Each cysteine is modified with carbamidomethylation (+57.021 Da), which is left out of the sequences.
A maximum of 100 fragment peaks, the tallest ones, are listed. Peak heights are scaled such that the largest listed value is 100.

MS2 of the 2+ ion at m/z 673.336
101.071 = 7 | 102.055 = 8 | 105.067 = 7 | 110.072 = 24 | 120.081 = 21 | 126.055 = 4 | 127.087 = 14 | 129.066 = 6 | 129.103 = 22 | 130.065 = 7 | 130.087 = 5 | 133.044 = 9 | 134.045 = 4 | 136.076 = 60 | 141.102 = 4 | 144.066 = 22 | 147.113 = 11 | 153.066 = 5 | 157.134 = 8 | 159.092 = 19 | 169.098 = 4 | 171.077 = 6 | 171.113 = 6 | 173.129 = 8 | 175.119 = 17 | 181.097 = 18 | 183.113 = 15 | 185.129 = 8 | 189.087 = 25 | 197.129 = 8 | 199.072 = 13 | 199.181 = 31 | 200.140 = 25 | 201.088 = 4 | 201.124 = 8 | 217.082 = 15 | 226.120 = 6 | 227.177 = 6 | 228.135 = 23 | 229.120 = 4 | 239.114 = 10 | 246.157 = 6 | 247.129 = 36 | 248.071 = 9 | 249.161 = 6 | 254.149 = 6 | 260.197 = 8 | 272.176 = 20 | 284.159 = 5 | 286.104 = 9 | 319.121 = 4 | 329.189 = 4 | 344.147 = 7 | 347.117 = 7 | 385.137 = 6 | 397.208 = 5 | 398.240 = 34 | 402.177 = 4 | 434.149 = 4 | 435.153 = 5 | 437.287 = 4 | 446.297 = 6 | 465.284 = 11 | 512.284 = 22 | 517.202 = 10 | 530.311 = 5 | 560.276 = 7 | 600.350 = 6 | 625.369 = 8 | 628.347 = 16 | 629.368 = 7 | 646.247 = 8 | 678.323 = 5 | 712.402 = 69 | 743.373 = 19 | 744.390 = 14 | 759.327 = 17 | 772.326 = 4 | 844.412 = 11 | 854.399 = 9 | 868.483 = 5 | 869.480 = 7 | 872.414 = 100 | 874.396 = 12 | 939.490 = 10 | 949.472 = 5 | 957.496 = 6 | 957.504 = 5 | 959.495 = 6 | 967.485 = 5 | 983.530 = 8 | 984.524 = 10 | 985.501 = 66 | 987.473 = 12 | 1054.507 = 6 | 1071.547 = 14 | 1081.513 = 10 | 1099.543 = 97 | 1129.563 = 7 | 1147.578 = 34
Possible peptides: {"LITHYDELNLD": "99%"}
Modifications: none
Formula: C60H92N14O21
Calculated monoisotopic mass: 1344.6561 Da
Measured neutral mass: 1344.657 Da
Fragment matches:
872.414 → b_7
1099.543 → b_9
985.501 → b_8
136.076 → immonium Y
247.129 → y_2
199.181 → a_2
110.072 → immonium H
743.373 → b_6
628.347 → b_5
1071.547 → a_9
465.284 → b_4
517.202 → int. THYD
854.399 → b_7-H2O
102.055 → immonium E
344.147 → y_3-NH3
227.177 → b_2
600.350 → a_5
967.485 → b_8-H2O
957.504 → a_8
229.120 → y_2-H2O
437.287 → a_4
134.045 → y_1
402.177 → int. THY

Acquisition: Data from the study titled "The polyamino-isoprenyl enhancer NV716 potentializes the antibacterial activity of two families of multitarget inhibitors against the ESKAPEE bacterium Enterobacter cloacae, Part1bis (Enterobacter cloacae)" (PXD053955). Organism of origin: Enterobacter cloacae. Sample conditions: strain: ATCC 23355; material: cell lysate; extract: streptavidin enrichment of click-labelled proteins. The digest was prepared with trypsin. Note that the instrument was Q Exactive Plus. Charge deconvolution was applied to those fragments whose charge was readable.